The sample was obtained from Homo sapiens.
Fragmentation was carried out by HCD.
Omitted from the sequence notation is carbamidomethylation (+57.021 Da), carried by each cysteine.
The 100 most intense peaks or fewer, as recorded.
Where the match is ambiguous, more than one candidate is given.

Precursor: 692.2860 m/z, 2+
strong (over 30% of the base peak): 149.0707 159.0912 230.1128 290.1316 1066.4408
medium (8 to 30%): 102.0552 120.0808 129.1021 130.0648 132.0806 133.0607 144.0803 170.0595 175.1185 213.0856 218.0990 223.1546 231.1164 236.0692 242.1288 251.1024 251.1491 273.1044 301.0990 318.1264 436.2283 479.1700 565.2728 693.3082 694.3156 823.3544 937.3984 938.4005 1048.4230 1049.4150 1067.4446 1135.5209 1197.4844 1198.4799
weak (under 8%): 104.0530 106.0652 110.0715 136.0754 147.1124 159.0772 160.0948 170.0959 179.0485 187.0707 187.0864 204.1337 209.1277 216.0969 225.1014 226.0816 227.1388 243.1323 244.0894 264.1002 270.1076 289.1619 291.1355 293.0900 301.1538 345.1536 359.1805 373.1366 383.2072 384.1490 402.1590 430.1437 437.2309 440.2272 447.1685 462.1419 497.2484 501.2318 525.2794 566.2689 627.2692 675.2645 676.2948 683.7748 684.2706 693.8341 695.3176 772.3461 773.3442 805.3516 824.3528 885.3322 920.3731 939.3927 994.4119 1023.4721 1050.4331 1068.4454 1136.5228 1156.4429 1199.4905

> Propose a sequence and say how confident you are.
WMENEEEFNR
Probability: 0.99

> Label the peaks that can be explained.
102.0552 (imm. E); 104.0530 (imm. M); 120.0808 (imm. F); 159.0912 (imm. W); 160.0948 (imm. W M+1); 175.1185 (y1); 289.1619 (y2); 290.1316 (a2); 291.1355 (a2 M+1); 318.1264 (b2); 373.1366 (int. ENE); 436.2283 (y3); 437.2309 (y3 M+1); 447.1685 (b3); 565.2728 (y4); 676.2948 (y5-H2O); 683.7748 (precursor-NH3(2+)); 684.2706 (precursor-NH3(2+) M+1); 694.3156 (y5); 695.3176 (y5 M+1); 805.3516 (y6-H2O); 823.3544 (y6); 824.3528 (y6 M+1); 920.3731 (y7-NH3); 937.3984 (y7); 938.4005 (y7 M+1); 1048.4230 (y8-H2O); 1049.4150 (y8-NH3); 1066.4408 (y8); 1067.4446 (y8 M+1); 1068.4454 (y8 M+2); 1197.4844 (y9); 1198.4799 (y9 M+1); 1199.4905 (y9 M+2)